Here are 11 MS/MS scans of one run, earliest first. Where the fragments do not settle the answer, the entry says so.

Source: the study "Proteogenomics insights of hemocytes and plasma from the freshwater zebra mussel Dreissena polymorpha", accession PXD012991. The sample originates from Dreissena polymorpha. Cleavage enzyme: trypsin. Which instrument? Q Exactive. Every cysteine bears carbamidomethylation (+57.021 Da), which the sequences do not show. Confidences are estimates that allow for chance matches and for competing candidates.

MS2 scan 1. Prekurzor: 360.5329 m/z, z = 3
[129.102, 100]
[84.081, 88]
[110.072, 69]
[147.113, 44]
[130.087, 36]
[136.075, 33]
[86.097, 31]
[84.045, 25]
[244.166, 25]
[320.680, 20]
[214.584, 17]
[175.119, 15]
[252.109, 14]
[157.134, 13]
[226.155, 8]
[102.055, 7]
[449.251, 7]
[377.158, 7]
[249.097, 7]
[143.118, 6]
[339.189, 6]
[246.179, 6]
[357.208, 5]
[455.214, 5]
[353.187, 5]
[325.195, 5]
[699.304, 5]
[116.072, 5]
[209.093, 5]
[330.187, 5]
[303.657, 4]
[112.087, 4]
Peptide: unknown

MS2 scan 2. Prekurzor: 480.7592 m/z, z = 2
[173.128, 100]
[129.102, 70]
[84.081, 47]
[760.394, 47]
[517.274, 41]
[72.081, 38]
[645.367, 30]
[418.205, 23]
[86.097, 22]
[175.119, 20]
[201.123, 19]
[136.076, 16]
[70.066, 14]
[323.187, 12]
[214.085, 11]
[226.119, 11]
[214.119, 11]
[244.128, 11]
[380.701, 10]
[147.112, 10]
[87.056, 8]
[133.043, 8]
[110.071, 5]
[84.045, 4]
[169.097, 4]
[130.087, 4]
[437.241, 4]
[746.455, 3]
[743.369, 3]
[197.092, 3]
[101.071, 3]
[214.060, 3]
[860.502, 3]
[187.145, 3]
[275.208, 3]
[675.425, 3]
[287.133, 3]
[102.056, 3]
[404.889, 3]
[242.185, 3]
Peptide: ISKDVQDR
Conf.: very low, 20%
Other possibilities: ISDKVQDR (very low, 15%); anything else (moderate, 65%)
The peaks leave doubt about the order of one residue pair.
Annotation for the first candidate:
  72.081 imm. V
  84.045 imm. Q-NH3
  84.081 imm. K-NH3
  86.097 imm. L/I
  101.071 imm. Q
  173.128 a(2)
  175.119 y(1)
  201.123 b(2)
  244.128 int KD
  380.701 y(6)++
  418.205 y(3)
  517.274 y(4)
  743.369 y(6)-NH3
  760.394 y(6)

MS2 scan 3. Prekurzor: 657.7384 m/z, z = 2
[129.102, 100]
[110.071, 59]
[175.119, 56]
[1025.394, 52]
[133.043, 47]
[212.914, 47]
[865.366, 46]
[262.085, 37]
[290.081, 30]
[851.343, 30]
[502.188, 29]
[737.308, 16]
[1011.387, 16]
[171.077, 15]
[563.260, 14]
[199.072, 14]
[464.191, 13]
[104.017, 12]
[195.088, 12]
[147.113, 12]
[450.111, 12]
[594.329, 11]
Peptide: no reliable match

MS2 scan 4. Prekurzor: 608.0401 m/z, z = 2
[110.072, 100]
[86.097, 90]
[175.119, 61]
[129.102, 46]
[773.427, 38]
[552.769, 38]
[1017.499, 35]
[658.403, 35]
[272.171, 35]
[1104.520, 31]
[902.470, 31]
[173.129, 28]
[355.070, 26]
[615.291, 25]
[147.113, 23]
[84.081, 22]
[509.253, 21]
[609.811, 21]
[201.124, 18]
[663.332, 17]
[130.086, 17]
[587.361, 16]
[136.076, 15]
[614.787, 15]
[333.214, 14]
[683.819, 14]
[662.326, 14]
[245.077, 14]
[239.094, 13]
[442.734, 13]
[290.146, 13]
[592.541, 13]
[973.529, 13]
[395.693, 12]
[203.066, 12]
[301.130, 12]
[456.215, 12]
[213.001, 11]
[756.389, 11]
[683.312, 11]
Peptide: no peptide assigned

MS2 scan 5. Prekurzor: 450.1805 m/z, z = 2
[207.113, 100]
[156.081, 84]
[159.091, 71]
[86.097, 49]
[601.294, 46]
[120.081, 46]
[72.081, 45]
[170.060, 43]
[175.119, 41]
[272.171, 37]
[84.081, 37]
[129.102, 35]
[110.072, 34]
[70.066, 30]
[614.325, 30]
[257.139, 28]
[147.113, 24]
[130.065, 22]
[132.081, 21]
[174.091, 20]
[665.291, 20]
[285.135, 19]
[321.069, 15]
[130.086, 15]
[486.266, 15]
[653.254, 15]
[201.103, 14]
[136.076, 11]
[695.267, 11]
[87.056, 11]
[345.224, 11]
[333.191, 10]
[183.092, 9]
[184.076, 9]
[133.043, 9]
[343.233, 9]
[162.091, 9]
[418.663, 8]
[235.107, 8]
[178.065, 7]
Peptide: unidentified

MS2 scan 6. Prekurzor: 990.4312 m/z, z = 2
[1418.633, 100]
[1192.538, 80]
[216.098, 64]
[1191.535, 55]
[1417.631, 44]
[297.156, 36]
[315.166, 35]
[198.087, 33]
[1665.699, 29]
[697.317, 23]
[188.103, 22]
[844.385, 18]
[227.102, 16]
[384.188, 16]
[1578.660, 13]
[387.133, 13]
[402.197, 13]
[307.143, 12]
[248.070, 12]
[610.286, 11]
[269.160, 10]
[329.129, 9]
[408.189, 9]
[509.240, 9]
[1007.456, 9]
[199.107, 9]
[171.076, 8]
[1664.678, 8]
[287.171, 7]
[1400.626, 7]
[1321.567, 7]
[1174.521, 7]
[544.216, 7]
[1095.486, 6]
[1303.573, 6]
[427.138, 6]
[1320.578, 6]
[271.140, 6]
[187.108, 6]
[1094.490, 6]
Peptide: no peptide assigned
Several fragments fit a peptide of similar m/z: NTVSCPEPSYFSTTTCK [z=2] - b(2) 216.098, y(2) 307.143, b(3) 315.166, b(4) 402.197, y(3) 408.189, y(4) 509.240, y(5) 610.286, y(6) 697.317, y(7) 844.385, y(8) 1007.456, y(10) 1191.535, y(11) 1320.578, y(12) 1417.631

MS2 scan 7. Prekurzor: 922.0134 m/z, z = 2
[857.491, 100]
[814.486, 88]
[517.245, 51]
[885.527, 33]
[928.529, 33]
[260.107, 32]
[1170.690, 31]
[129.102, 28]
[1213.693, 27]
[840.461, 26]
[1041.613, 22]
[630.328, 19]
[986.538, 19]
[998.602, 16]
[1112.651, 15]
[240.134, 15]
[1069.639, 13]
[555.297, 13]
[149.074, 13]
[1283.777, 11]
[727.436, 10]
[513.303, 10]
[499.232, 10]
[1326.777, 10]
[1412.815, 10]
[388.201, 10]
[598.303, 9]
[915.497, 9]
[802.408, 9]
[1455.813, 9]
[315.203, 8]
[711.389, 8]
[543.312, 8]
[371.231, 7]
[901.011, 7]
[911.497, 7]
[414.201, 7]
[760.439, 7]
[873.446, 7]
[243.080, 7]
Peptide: not identified

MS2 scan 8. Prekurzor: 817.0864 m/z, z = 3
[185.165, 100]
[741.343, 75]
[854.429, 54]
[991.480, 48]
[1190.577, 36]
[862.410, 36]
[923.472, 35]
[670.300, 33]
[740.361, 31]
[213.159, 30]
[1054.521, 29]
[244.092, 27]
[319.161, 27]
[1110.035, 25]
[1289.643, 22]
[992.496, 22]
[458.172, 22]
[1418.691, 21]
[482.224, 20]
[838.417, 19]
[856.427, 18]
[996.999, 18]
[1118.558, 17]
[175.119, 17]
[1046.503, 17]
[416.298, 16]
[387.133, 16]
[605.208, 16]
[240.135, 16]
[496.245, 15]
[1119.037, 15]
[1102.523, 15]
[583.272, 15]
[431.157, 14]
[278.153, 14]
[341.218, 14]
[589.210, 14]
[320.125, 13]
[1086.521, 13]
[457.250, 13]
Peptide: not identified

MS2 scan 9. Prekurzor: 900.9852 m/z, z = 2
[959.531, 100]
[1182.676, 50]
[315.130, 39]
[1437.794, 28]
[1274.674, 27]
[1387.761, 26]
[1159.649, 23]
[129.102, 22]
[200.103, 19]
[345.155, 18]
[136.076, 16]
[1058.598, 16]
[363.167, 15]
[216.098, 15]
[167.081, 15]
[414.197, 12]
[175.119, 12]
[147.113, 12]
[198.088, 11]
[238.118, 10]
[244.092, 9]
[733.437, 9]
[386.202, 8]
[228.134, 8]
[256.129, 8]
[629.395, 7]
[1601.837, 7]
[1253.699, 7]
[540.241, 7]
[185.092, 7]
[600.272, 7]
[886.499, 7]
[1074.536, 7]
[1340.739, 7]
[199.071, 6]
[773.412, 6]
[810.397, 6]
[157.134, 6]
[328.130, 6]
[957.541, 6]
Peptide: no peptide assigned

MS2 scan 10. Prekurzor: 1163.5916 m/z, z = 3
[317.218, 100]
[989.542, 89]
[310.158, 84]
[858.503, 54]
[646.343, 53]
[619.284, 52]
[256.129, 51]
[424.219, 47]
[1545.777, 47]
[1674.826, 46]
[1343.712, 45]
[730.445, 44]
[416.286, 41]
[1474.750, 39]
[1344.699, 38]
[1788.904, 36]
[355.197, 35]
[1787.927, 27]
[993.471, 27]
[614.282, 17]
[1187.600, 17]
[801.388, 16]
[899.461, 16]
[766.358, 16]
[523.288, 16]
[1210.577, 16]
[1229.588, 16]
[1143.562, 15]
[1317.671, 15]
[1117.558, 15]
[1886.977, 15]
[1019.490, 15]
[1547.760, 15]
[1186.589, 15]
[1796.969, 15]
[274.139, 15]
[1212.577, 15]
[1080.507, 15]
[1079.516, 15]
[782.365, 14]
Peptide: no reliable match

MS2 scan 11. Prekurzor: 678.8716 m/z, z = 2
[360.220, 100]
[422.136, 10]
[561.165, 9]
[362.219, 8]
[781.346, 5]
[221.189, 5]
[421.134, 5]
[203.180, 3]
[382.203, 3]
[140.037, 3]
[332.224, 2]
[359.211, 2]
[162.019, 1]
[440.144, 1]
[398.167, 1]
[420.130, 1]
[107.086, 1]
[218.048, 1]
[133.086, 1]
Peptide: unidentified